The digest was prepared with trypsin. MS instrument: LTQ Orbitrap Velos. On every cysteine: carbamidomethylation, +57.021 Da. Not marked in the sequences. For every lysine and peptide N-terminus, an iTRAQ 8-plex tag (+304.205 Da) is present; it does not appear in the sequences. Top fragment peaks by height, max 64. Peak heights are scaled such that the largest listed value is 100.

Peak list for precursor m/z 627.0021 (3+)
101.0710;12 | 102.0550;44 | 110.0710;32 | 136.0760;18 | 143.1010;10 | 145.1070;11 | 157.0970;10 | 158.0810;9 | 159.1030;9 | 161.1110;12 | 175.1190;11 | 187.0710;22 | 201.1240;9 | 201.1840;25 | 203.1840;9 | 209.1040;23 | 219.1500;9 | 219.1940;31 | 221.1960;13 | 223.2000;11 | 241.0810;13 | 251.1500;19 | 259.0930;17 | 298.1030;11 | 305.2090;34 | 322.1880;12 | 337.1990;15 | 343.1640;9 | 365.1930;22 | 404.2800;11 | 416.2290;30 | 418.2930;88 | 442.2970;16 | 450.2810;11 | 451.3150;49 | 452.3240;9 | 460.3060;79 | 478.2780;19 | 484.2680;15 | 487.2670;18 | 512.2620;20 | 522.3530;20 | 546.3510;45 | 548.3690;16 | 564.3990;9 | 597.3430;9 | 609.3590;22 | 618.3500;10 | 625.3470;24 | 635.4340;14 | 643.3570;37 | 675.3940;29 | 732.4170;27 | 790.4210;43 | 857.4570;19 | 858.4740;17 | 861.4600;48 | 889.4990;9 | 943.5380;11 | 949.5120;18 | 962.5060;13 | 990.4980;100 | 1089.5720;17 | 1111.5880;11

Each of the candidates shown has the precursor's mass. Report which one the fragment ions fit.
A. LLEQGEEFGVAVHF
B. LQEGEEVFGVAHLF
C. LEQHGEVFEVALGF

Choose B, LQEGEEVFGVAHLF. The number of matched b and y ions is 2 for A, 14 for B and 3 for C.

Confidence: almost certain
Fragment annotation: 101.0710 is Imm-Q, 102.0550 is Imm-E, 110.0710 is Imm-H, 322.1880 is y6++, 365.1930 is internal GVAH, 416.2290 is y3, 418.2930 is b1, 487.2670 is y4, 546.3510 is b2, 643.3570 is y6, 675.3940 is b3, 732.4170 is b4, 790.4210 is y7, 857.4570 is b13++, 861.4600 is b5, 889.4990 is y8, 962.5060 is a6, 990.4980 is b6, 1089.5720 is b7